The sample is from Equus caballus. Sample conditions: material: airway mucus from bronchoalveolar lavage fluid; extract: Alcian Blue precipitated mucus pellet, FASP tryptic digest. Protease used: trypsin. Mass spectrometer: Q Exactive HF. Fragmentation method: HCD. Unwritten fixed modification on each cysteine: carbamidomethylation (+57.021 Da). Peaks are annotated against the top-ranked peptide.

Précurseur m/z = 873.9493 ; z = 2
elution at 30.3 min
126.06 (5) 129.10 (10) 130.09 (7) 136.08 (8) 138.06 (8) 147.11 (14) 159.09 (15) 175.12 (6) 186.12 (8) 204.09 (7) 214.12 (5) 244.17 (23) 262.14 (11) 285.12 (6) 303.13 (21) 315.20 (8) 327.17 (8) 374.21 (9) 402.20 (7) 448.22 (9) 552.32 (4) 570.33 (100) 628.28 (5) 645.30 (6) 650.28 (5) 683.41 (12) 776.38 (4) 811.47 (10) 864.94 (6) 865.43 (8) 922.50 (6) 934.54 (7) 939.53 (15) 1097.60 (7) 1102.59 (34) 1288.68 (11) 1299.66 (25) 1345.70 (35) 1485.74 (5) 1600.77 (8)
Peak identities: 147.11 y1+ | 262.14 y2+ | 448.22 y3+ | 650.28 y5+ | 934.54 b8+ | 1097.60 b9+ | 1299.66 b11+ | 1485.74 b12+ | 1600.77 b13+ | 129.10 y1-H2O+ | 130.09 y1-NH3+ | 864.94 prec-H2O++ | 865.43 prec-NH3++ | 136.08 imm. Y | 159.09 imm. W
Match: RIYVTTSLYSDWDK, probability 90%
PTMs: none
Theoretical neutral mass: 1745.8625 Da
Precursor mass error: +12.4 ppm
Bonds covered: 5 of 13
Protein match: Methanethiol oxidase (SELENBP1, F7CI32)
Location: 513-526
Stretches of unproven order: R1-L8, S10-D11